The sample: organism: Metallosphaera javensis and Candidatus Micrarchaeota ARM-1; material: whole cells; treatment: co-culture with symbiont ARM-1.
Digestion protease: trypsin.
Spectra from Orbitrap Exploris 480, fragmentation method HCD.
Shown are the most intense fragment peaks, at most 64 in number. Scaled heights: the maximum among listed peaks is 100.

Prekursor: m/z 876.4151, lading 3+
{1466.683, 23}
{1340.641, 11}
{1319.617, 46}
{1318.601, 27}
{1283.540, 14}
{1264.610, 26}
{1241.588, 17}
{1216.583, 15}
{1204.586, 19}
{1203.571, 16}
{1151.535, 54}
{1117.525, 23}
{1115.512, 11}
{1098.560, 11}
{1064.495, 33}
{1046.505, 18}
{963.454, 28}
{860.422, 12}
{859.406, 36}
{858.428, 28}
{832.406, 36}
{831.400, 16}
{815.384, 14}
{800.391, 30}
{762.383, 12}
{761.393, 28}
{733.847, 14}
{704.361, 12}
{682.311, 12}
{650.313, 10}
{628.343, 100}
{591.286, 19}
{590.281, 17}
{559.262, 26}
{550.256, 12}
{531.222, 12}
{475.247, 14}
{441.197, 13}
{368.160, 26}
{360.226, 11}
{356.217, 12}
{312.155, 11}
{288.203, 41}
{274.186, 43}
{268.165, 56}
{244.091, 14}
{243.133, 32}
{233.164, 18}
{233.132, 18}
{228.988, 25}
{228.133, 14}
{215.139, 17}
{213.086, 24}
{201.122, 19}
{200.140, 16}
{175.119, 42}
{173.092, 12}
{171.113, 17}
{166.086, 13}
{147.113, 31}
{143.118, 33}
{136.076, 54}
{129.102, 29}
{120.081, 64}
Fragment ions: 175.119 is y(1) +R | 288.203 is y(2) +I | 628.343 is y(5) +PQD | 800.391 is y(7) +GD | 963.454 is y(8) +Y | 1064.495 is y(9) +T | 1151.535 is y(10) +S | 1264.610 is y(11) +I | 213.086 is b(2) +PD | 312.155 is b(3) +V | 441.197 is b(4) +E | 831.400 is b(7) +KDF | 1117.525 is b(11) | 559.262 is b(11)²⁺ | 1216.583 is b(12) +V | 682.311 is b(13)²⁺ +M[Oxidation] | 1046.505 is y(9)-H2O | 550.256 is b(11)-H2O²⁺ | 143.118 is int. AV-CO | 171.113 is int. AV | 201.122 is int. IS | 228.133 is int. GAV | 244.091 is int. QD | 120.081 is immonium F | 136.076 is immonium Y
Assignment: PDVEKDFGTGAVM[Oxidation]ISTYGDPQDIR
Confidence: 0.99
Alternative assignments: none in contention
PTMs: oxidation on M13
Molecular formula: C113H175N29O41S
Calculated monoisotopic mass: 2626.2221 Da
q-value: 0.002
Observed mass: 2626.223 Da
Termini: one end was not made by the enzyme
Residues whose order the peaks leave open: P1-D2, K5-F7, G8-A11, G18-D19, P20-D22